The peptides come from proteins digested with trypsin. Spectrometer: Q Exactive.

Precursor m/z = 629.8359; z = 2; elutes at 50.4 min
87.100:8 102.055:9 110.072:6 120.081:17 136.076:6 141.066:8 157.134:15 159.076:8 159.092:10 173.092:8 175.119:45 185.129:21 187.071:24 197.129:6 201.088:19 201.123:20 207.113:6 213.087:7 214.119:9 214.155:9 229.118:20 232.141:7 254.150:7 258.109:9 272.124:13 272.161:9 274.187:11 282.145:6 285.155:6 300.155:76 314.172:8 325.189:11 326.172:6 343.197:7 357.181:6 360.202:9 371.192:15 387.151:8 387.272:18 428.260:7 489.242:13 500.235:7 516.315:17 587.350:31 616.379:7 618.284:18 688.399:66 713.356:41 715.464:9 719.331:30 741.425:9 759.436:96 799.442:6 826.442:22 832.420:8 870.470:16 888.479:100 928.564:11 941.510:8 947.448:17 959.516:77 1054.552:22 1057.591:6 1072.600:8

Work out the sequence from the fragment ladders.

With m/z 629.8359 and charge 2+, the precursor has a neutral mass of 1257.657 Da.

y series, C-terminal residue first, counted from water plus a proton (19.018):
y1 175.119: +156.101 = R
y2 274.187: +99.068 = V
y3 387.272: +113.085 = L/I
y4 516.315: +129.043 = E
y5 587.350: +71.035 = A
y6 688.399: +101.049 = T
y7 759.436: +71.037 = A
y8 888.479: +129.043 = E
y9 959.516: +71.037 = A
y10 1072.600: +113.084 = L/I
From the last y ion up to MH+: 186.06 = a gap consistent with W, or A + D, or E + G

b-ion series, N-terminus onward, starting at 1.007 (a proton):
b? 187.071: +186.064 = a gap consistent with W, or A + D, or E + G
b? 300.155: +113.084 = L/I
b? 371.192: +71.037 = A
b? 500.235: +129.043 = E

Sequence with mass gaps: (186.064 Da)LAEATAELVR. L is written for L/I.

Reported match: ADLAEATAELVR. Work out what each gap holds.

186.064 Da is AD, whose residues add up to 186.064.
Its calculated mass is 1257.656 Da, and the precursor gives 1257.657.

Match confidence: 99%
Assigned peaks: 175.119 [y1], 274.187 [y2], 387.272 [y3], 516.315 [y4], 587.350 [y5], 688.399 [y6], 759.436 [y7], 888.479 [y8], 959.516 [y9], 1072.600 [y10], 187.071 [b2], 300.155 [b3], 371.192 [b4], 500.235 [b5], 741.425 [y7-H2O], 870.470 [y8-H2O], 941.510 [y9-H2O], 282.145 [b3-H2O], 159.076 [a2], 272.161 [a3], 343.197 [a4], 157.134 [int. LA-CO], 173.092 [int. AT], 185.129 [int. LA], 201.088 [int. AE], 201.123 [int. DL-CO], 229.118 [int. DL], 272.124 [int. AEA], 314.172 [int. LAE], 102.055 [imm(E)]